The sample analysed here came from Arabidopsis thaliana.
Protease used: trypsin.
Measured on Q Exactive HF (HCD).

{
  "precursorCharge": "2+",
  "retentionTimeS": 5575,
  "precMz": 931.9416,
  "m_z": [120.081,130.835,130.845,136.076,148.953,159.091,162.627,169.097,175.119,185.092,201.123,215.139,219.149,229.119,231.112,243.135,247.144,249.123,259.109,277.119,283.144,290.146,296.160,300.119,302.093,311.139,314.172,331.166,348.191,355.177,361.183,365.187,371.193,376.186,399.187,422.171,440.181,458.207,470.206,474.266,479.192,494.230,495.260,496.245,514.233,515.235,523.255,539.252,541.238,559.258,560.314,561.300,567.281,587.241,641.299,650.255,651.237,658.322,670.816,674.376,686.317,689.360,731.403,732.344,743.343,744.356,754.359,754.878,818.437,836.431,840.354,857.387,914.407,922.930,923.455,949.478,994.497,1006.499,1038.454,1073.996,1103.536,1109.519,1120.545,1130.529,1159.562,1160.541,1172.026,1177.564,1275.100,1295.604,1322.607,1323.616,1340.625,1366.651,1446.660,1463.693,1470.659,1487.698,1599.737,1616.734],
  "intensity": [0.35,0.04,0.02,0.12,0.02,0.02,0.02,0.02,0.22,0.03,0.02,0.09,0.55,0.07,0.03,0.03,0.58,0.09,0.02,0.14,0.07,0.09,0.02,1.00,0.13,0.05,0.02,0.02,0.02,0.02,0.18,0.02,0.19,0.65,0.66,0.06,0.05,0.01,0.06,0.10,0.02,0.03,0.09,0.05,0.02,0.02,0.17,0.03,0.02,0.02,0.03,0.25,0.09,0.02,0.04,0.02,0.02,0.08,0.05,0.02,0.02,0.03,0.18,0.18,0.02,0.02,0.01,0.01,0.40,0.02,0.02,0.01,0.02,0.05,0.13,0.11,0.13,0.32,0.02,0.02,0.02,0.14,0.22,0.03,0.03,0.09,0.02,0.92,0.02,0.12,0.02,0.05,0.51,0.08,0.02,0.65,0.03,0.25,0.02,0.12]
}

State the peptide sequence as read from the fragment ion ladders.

At charge 2+, a precursor m/z of 931.9416 gives a neutral mass of 1861.869 Da.

y series, C-terminal residue first, counted from water plus a proton (19.018):
y1 175.119: +156.101 = R
y2 290.146: +115.027 = D
y3 361.183: +71.037 = A
y4 474.266: +113.083 = L/I
y5 561.300: +87.034 = S
y6 674.376: +113.076 = L/I
y7 731.403: +57.027 = G
y8 818.437: +87.034 = S
y9 949.478: +131.041 = M
y10 1006.499: +57.021 = G
y11 1120.545: +114.046 = N
y12 1177.564: +57.019 = G
y13 1340.625: +163.061 = Y
y14 1487.698: +147.073 = F
y15 1616.734: +129.036 = E
From the final y ion to the full peptide (MH+): 246.14 = a gap that may be F + V (this step gives no order)

b series (read from the N-terminus; start 1.007, a proton):
b2 247.144: +246.137 = a gap that may be F + V (this step gives no order)
b3 376.186: +129.042 = E
b4 523.255: +147.069 = F
b5 686.317: +163.062 = Y
b6 743.343: +57.026 = G
b7 857.387: +114.044 = N
b8 914.407: +57.020 = G

Together the steps give [246.137]EFYGNGMSGLSLADR, with each open stretch written as its mass. Read L as L or I.

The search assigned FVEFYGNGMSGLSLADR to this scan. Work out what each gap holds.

FV accounts for the 246.137 gap (calc. 246.137).
The whole peptide comes to 1861.867 Da, against 1861.869 measured.

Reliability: 0.99
Peak assignments:
* 175.119 = y1 +R
* 290.146 = y2 +D
* 361.183 = y3 +A
* 474.266 = y4 +L
* 561.300 = y5 +S
* 674.376 = y6 +L
* 731.403 = y7 +G
* 818.437 = y8 +S
* 949.478 = y9 +M
* 1006.499 = y10 +G
* 1120.545 = y11 +N
* 1177.564 = y12 +G
* 1340.625 = y13 +Y
* 670.816 = y13(2+)
* 1487.698 = y14 +F
* 744.356 = y14(2+)
* 1616.734 = y15 +E
* 247.144 = b2 +FV
* 376.186 = b3 +E
* 523.255 = b4 +F
* 686.317 = b5 +Y
* 743.343 = b6 +G
* 857.387 = b7 +N
* 914.407 = b8 +G
* 1159.562 = y12-18
* 1160.541 = y12-17
* 1322.607 = y13-18
* 1470.659 = y14-17
* 840.354 = b7-17
* 219.149 = a2
* 348.191 = a3
* 495.260 = a4
* 658.322 = a5
* 922.930 = precursor-18(2+)
* 201.123 = int(LS)
* 229.119 = int(VE)
* 249.123 = int(EF-28)
* 259.109 = int(EF-18)
* 277.119 = int(EF)
* 283.144 = int(FY-28)
* 311.139 = int(FY)
* 422.171 = int(EFY-18)
* 440.181 = int(EFY)
* 539.252 = int(VEFY)
* 120.081 = immonium F
* 136.076 = immonium Y